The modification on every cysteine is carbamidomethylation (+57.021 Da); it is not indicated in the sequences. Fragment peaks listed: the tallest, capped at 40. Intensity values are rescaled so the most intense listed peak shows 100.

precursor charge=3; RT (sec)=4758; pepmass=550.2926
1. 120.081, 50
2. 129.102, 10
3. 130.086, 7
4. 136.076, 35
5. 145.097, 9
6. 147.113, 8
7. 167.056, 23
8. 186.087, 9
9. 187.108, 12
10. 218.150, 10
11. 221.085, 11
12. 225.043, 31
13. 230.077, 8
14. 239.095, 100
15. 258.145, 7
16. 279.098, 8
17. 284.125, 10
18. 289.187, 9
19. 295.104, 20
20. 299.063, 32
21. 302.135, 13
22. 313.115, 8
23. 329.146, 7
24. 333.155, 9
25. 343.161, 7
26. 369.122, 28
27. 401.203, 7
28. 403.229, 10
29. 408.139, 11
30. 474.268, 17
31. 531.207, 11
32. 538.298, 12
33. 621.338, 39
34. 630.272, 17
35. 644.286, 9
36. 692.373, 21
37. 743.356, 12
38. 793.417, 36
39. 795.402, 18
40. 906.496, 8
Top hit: VSDVNDLLTAFANAAK
Estimated confidence: 99%
Mods: none; Precursor mass error: +5.6 ppm; Observed mass: 1647.856 Da
Assignments: 120.081: Imm-F, 621.338: y6, 793.417: y8, 692.373: y7, 474.268: y5, 630.272: b6, 302.135: b3, 187.108: b2, 743.356: b7, 403.229: y4, 284.125: b3-H2O, 129.102: y1-H2O, 218.150: y2, 186.087: int AN, 145.097: y3²⁺, 333.155: int FAN, 289.187: y3, 147.113: y1, 230.077: int ND, 906.496: y9, 343.161: int NDL, 401.203: b4, 329.146: int DVN, 130.086: y1-NH3

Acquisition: Digested with trypsin. The method of fragmentation was HCD.